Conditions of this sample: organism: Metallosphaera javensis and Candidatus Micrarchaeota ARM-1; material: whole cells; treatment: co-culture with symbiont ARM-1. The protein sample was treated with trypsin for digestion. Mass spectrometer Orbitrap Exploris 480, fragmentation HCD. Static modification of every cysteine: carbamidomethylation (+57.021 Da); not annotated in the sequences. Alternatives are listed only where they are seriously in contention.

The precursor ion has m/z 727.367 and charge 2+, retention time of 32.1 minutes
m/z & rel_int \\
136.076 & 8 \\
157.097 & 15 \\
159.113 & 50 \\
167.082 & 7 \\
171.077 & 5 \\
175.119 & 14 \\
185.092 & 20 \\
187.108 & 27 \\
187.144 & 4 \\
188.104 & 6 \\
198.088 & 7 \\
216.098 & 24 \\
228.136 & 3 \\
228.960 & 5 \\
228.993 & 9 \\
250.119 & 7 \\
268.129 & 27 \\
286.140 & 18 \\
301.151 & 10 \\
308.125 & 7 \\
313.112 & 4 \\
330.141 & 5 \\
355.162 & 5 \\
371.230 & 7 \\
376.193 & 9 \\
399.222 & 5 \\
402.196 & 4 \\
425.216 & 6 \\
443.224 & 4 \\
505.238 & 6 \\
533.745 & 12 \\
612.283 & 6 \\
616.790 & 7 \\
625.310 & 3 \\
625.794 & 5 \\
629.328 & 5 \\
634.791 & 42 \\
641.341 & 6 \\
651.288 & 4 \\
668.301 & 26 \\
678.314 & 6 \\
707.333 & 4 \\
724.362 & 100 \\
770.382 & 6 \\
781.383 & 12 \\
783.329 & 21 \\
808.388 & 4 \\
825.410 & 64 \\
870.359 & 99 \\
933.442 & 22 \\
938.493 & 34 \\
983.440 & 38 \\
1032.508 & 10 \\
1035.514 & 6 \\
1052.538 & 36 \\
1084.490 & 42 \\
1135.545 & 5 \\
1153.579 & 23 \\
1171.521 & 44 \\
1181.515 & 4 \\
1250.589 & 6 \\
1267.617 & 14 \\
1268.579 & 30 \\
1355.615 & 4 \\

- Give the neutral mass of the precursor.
  By the relation M = (m/z − 1.00728) × 2, M is 1452.719 Da.

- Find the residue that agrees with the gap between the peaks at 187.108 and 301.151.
  The distance between the peaks is 114.043, which fits the residue mass of asparagine (N), 114.043.

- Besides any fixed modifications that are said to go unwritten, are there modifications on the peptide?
  No reportable modification.

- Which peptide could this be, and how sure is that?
  SVNTNLTPTTSYR (0.99)

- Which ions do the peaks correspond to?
  136.076  imm(Y)
159.113  a2
175.119  y1
187.108  b2
301.151  b3
330.141  int NTN
402.196  b4
425.216  y3
443.224  int NTNL
625.310  y11-H2O^2+
629.328  b6
707.333  y6-NH3
724.362  y6
808.388  y7-NH3
825.410  y7
938.493  y8
1035.514  y9-NH3
1052.538  y9
1153.579  y10
1250.589  y11-NH3
1267.617  y11